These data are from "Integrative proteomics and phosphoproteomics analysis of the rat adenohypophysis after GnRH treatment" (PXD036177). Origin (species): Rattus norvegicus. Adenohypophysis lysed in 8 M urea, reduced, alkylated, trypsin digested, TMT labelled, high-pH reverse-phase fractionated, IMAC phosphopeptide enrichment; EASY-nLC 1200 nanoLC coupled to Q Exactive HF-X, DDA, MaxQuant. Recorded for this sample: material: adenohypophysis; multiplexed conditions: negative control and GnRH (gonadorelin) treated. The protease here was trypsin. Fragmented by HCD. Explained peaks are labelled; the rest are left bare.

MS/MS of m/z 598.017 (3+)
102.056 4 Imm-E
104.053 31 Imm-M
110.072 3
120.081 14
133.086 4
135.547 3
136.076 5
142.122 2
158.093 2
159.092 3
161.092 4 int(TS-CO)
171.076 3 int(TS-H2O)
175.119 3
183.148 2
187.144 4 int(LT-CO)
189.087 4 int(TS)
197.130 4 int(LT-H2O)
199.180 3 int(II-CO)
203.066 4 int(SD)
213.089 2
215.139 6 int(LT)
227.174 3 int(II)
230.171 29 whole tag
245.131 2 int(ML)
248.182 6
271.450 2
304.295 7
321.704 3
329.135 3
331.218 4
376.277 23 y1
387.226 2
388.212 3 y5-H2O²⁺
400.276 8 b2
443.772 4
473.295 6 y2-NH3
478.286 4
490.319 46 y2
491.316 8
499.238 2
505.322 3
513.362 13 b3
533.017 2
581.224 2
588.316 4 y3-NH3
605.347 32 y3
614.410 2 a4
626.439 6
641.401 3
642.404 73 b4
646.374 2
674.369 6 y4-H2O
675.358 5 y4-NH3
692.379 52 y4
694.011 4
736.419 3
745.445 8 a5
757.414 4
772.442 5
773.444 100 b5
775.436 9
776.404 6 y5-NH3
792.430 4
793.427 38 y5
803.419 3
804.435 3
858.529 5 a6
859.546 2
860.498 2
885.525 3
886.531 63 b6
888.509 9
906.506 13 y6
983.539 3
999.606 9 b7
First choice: (tmt)-GIIEMLLTSDNK(tmt)
Conf.: firm, 99%
Modifications: a TMT 6/10/11-plex tag on the N-terminus and a TMT 6/10/11-plex tag on K12 | Matched intensity: 79% | Cleavages seen: 10 of 11 | Measured neutral mass: 1791.029 Da | Order taken from the database: G1-I2